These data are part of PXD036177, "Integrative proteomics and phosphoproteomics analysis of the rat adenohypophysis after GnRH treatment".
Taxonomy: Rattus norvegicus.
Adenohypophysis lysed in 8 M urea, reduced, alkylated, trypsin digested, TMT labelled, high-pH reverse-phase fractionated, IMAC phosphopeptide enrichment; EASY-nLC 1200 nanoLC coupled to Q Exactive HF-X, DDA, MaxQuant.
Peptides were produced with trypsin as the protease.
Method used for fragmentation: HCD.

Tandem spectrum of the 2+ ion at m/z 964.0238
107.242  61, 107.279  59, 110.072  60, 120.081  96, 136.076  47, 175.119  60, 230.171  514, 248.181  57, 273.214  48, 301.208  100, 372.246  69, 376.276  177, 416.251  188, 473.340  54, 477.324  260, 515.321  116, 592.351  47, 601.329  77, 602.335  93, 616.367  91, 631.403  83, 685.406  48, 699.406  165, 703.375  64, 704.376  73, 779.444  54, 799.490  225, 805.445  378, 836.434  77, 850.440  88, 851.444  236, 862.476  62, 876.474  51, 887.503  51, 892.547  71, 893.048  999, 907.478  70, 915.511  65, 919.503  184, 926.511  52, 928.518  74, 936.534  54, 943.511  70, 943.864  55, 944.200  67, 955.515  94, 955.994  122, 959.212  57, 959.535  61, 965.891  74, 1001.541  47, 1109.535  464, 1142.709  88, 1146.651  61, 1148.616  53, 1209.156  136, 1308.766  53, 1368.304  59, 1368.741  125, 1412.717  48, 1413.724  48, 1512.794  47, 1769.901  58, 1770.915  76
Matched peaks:
ion	m/z
y6	887.503
y7 +N	1001.541
y8 +F	1148.616
y10 +TY	1412.717
b1 +(+229.16)-W	416.251
b2 +V	515.321
b3 +T	616.367
b4 +Y	779.444
b5 +F	926.511
b7(2+) +NK(+229.16)	699.406
b9(2+) +PD	805.445
b11(2+) +ID	919.503
precursor-NH3(2+)	955.515
immonium F	120.081
immonium Y	136.076
whole tag	230.171
y10 13C	1413.724
Interpretation: (+229.16)-WVTYFNK(+229.16)PDIDA
Match probability: 99%
Other possibilities: none in contention
Modified residues: a TMT 6/10/11-plex tag on the N-terminus and a TMT 6/10/11-plex tag on K7; Molecular formula: C86[13C]8H137N17[15N]2O24; Backbone bonds with an ion: 9 of 11; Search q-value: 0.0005; Protein match: Cytochrome c oxidase subunit 5A, mitochondrial (Cox5a, P11240); Location: 52-63; Organism: Rattus norvegicus; Measured neutral mass: 1926.033 Da; Specificity: one end was not made by the enzyme; Stretches of unproven order: P8-D9, I10-D11